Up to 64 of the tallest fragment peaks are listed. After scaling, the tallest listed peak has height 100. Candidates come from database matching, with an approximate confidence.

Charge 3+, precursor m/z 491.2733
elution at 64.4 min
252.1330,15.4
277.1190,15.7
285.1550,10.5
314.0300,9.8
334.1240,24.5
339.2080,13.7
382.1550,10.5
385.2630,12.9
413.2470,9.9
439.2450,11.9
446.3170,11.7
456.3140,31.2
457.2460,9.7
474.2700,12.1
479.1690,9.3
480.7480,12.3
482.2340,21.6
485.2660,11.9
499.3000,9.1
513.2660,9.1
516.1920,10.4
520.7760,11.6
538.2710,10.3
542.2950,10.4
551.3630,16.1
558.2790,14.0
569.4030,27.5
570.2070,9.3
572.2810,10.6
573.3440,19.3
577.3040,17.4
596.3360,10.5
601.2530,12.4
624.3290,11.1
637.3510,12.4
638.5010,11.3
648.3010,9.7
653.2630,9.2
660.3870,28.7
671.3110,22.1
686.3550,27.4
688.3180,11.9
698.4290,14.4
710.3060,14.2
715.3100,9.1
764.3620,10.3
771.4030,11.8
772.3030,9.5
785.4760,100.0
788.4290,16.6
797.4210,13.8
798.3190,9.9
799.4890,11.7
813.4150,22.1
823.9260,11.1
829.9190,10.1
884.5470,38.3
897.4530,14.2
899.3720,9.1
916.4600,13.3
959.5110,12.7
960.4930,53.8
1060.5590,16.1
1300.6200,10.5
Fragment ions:
* 813.4150 = y_6
* 960.4930 = y_7
* 480.7480 = y_7 2+
* 413.2470 = b_4
* 788.4290 = b_7
* 771.4030 = b_7-NH3
* 485.2660 = precursor-H2O 3+
Likeliest peptide: KVNAVFEWHITK
Confidence: very likely, 90%
Next best: none
Monoisotopic mass: 1470.7983 Da
Precursor error: -0.2 ppm
Source protein: Peroxisomal multifunctional enzyme type 2 (HSD17B4, P51659)
Position in protein: 645-656
Taxon: Homo sapiens
Precursor neutral mass: 1470.798 Da

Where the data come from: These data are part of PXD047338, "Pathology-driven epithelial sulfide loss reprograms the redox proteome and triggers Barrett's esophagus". The sample comes from Homo sapiens. Biopsies lysed in HEN buffer with NBF-Cl; persulfidated proteins enriched (dimedone-based switch) or total proteome after methanol/chloroform precipitation; trypsin digestion, HLB desalting; nanoLC C18 gradient, timsTOF Pro 2 PASEF DDA; PEAKS Online. The sample: material: esophageal biopsy. Protein digestion was performed with trypsin. Spectra from timsTOF Pro 2.